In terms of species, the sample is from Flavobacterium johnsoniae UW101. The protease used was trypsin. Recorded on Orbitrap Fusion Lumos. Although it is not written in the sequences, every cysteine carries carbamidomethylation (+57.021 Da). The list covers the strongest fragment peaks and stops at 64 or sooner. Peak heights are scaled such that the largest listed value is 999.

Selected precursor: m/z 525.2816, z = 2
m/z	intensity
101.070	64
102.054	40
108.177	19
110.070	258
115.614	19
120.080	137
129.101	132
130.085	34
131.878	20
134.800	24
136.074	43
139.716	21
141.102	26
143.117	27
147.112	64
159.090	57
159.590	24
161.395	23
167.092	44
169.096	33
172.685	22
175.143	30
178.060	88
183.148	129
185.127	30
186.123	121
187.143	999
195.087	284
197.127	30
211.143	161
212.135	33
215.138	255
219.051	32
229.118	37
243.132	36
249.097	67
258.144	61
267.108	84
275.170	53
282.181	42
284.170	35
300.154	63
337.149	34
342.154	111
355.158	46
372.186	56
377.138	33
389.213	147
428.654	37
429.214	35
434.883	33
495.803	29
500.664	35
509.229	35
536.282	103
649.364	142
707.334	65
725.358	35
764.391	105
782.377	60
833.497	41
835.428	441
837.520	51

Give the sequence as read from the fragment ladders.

With m/z 525.2816 and charge 2+, the precursor has a neutral mass of 1048.549 Da.

Starting from water plus a proton (19.018), the y series reads from the C-terminus:
y1 147.112: +128.094 = K
y2 275.170: +128.058 = Q
y3 389.213: +114.043 = N
y4 536.282: +147.069 = F
y5 649.364: +113.082 = L/I
y6 764.391: +115.027 = D
y7 835.428: +71.037 = A
Subtract the last y ion from the whole peptide (MH+): 214.13 = perhaps L/I + T (order unknown)

Result: (214.13 Da)ADLFNQK, incomplete where a mass is shown. I and L are not distinguished.

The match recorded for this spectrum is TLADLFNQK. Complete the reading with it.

214.13 = TL (calculated 214.132)
Whole peptide: calculated 1048.555 Da, measured 1048.549.

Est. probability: 99%
Ion assignments:
mz,ion
147.11,y1 +K
275.17,y2 +Q
389.21,y3 +N
536.28,y4 +F
649.36,y5 +L
764.39,y6 +D
835.43,y7 +A
215.14,b2 +TL
129.10,y1-H2O
130.09,y1-NH3
258.14,y2-NH3
372.19,y3-NH3
197.13,b2-H2O
187.14,a2
185.13,int. LA
229.12,int. DL
300.15,int. LAD
101.07,imm. Q
120.08,imm. F